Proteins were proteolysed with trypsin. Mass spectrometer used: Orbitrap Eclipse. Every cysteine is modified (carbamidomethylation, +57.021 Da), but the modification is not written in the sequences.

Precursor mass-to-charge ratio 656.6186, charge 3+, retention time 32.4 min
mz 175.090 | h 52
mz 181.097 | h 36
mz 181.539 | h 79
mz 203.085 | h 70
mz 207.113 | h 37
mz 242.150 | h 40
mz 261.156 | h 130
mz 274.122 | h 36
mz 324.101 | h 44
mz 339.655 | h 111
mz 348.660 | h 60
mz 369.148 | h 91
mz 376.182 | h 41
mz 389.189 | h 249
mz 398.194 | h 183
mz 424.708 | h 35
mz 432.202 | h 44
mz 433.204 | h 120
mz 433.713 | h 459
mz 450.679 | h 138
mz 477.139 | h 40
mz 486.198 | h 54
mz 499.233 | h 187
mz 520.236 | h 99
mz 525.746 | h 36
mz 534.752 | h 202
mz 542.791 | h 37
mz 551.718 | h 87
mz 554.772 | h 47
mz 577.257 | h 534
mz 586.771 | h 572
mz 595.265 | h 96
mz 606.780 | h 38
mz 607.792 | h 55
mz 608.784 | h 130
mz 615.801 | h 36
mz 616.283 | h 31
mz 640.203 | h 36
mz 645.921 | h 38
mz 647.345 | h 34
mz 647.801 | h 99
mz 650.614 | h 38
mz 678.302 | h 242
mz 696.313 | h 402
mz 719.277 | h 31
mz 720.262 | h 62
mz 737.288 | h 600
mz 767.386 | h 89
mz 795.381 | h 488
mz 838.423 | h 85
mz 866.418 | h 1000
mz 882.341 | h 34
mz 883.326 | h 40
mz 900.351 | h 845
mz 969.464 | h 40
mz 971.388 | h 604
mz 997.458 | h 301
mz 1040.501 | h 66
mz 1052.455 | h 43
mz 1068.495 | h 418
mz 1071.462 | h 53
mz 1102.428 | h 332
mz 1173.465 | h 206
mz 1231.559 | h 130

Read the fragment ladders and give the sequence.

In neutral form, the 3+ precursor at m/z 656.6186 has a mass of 1966.834 Da.

Starting from water plus a proton (19.018), the y series reads from the C-terminus:
y2 261.156: +242.138 = possibly E + L/I, or K + N
y3 376.182: +115.026 = maybe D
y4 433.204: +57.022 = G
y5 520.236: +87.032 = S
y6 577.257: +57.021 = G
y7 737.288: +160.031 = C(+57.02)
y8 900.351: +163.063 = Y
y9 971.388: +71.037 = A
y10 1102.428: +131.040 = M
y11 1173.465: +71.037 = A
What remains between the final y ion and the whole peptide (MH+)? 794.38 = an unread stretch

The b ladder begins at 1.007 (a proton) and is read from the N-terminus:
b(n) 432.202: +431.195 = an unread stretch
b(n) 595.265: +163.063 = Y
b(n) 696.313: +101.048 = T
b(n) 795.381: +99.068 = V
b(n) 866.418: +71.037 = A
b(n) 997.458: +131.040 = M
b(n) 1068.495: +71.037 = A
b(n) 1231.559: +163.064 = Y

Putting the steps together: [gap 431.195]YTVAMAYCGSG[gap 115.026][gap 242.138]. This is not a full sequence.

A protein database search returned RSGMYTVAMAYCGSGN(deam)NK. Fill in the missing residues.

RSGM weighs 431.195, for the gap of 431.195.
N(deam) weighs 115.027, for the gap of 115.026.
NK weighs 242.138, for the gap of 242.138.
The whole peptide comes to 1966.834 Da, against 1966.834 measured.

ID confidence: probable
Alternative assignments: RSGMYTVAMAYCGSGNN(deam)K [outside chance]
Peak labels, assuming the first:
- b8, 866.42
- y8, 900.35
- y9, 971.39
- y7, 737.29
- y6, 577.26
- b7, 795.38
- b8²⁺, 433.71
- b10, 1068.50
- b6, 696.31
- y10, 1102.43
- b9, 997.46
- b7-H2O²⁺, 389.19
- b6-H2O, 678.30
- y11, 1173.47
- b10²⁺, 534.75
- b9²⁺, 499.23
- b7²⁺, 398.19
- y8²⁺, 450.68
- y2, 261.16
- b11, 1231.56
- y4, 433.20
- b6-H2O²⁺, 339.66
- y5, 520.24
- b5, 595.27
- y7²⁺, 369.15
- a7, 767.39
- y10²⁺, 551.72
- a8, 838.42
- int AM, 203.09
- a10, 1040.50
- y7-NH3, 720.26
- b6²⁺, 348.66
- y9²⁺, 486.20
- int AM-CO, 175.09
- int YC, 324.10
- b4, 432.20
- y3, 376.18
- a9, 969.46
- y8-NH3, 883.33
- parent-H2O³⁺, 650.61
- b10-H2O²⁺, 525.75
- int AMA, 274.12
- b8-H2O²⁺, 424.71
- y8-H2O, 882.34
- y7-H2O, 719.28
- b11²⁺, 616.28